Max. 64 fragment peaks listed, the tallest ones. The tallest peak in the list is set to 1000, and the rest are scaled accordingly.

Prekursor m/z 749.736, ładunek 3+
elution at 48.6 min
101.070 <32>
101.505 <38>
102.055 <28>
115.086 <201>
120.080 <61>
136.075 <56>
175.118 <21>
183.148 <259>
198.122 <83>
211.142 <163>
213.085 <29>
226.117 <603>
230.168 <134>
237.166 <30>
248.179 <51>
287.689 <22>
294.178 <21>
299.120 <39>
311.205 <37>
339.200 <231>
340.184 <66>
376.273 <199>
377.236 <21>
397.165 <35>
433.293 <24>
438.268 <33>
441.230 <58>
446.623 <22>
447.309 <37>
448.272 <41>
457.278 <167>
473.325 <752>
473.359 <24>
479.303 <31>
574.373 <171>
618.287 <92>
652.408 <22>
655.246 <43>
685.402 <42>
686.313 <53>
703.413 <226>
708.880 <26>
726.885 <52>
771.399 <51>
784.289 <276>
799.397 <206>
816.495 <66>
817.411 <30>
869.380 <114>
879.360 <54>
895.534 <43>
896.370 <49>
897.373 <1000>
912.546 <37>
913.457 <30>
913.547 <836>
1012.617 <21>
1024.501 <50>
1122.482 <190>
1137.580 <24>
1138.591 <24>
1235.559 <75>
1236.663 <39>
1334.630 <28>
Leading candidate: (tmt)-S(ph)EEEIPQLVPIETPK(tmt) 99%
Elemental formula: C92[13C]8H166N19[15N]2O34P
Calculated monoisotopic mass: 2246.1853 Da
Bonds covered: 12 of 14
From protein: Ribosomal L1 domain-containing protein 1 (rsl1d1, F1R8M8)
Species: Danio rerio
Precursor neutral mass: 2246.186 Da
Peptide ends: one end was not made by the enzyme
Order not fixed by the main ion series: P6-Q7
Marked peaks: [(376.273, "y1"), (473.325, "y2"), (237.166, "y2(2+)"), (574.373, "y3"), (287.689, "y3(2+)"), (703.413, "y4"), (816.495, "y5"), (913.547, "y6"), (457.278, "y6(2+)"), (1012.617, "y7"), (397.165, "b1"), (655.246, "b3"), (784.289, "b4"), (897.373, "b5"), (1122.482, "b7"), (1235.559, "b8"), (1334.630, "b9"), (685.402, "y4-H2O"), (895.534, "y6-H2O"), (448.272, "y6-H2O(2+)"), (686.313, "b4-H3PO4"), (799.397, "b5-H3PO4"), (879.360, "b5-H2O"), (1024.501, "b7-H3PO4"), (1137.580, "b8-H3PO4"), (1236.663, "b9-H3PO4"), (869.380, "a5"), (183.148, "internal-IP-CO"), (198.122, "internal-PQ-CO"), (211.142, "internal-IP"), (226.117, "internal-PQ"), (339.200, "internal-IPQ"), (340.184, "internal-EIP"), (438.268, "internal-PQLV"), (441.230, "internal-PIET"), (101.070, "immonium Q"), (102.055, "immonium E"), (230.168, "cleaved tag"), (1138.591, "b8-H3PO4+i")]

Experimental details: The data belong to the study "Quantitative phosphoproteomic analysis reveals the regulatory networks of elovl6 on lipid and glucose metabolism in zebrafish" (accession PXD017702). The sample material stems from Danio rerio. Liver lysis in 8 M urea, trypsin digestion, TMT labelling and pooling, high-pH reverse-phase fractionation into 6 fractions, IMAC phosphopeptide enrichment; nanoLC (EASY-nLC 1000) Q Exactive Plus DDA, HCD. Conditions of this sample: material: liver; extract: IMAC phosphopeptide enrichment; tmt mix: wild type and elovl6 knockout livers. Proteolysis: trypsin. Instrument used: Q Exactive Plus. Fragmentation used: HCD.